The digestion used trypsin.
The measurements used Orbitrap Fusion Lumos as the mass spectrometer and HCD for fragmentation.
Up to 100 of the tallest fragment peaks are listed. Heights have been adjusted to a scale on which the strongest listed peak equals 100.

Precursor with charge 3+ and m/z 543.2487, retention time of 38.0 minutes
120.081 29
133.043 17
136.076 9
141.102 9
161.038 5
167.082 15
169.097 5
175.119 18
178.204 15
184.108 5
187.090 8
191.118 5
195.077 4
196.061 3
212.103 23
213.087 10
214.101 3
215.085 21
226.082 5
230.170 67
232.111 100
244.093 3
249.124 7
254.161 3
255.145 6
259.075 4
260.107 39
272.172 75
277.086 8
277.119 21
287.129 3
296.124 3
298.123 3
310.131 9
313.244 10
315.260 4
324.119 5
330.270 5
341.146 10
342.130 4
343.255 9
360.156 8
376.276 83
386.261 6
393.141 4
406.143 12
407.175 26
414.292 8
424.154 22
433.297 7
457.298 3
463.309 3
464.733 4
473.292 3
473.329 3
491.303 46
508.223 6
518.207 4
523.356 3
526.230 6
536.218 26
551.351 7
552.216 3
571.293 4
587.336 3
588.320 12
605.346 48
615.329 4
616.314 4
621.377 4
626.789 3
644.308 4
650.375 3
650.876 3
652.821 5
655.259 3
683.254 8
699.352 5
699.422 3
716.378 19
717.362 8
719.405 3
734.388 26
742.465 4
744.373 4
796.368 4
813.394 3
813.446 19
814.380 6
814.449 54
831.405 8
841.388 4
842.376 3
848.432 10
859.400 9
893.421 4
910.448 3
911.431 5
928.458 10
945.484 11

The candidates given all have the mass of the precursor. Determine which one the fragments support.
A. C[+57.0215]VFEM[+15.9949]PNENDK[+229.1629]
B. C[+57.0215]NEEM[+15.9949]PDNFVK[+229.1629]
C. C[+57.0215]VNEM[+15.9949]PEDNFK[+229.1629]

C[+57.0215]VFEM[+15.9949]PNENDK[+229.1629], option A. The b and y ions that match come to 10 for A, 1 for B and 2 for C.

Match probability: 99%
Matched peaks: y1 +K[+229.1629] = 376.276; y2 +D = 491.303; y3 +N = 605.346; y4 +E = 734.388; y5 +N = 848.432; y6 +P = 945.484; b2 +C[+57.0215]V = 260.107; b3 +F = 407.175; b4 +E = 536.218; b5 +M[+15.9949] = 683.254; y2-H2O = 473.292; y3-H2O = 587.336; y3-NH3 = 588.320; y4-H2O = 716.378; y4-NH3 = 717.362; y5-NH3 = 831.405; y6-NH3 = 928.458; y6-NH3++ = 464.733; b4-H2O = 518.207; a1 = 133.043; a2 = 232.111; a4 = 508.223; a5 = 655.259; int PN-CO = 184.108; int PN = 212.103; int NE-H2O = 226.082; int NE = 244.093; int FE-CO = 249.124; int EM[+15.9949]-H2O = 259.075; int EM[+15.9949] = 277.086; int FE = 277.119; int PNE = 341.146; int FEM[+15.9949]-H2O = 406.143; int FEM[+15.9949] = 424.154; imm F = 120.081; tag ion = 230.170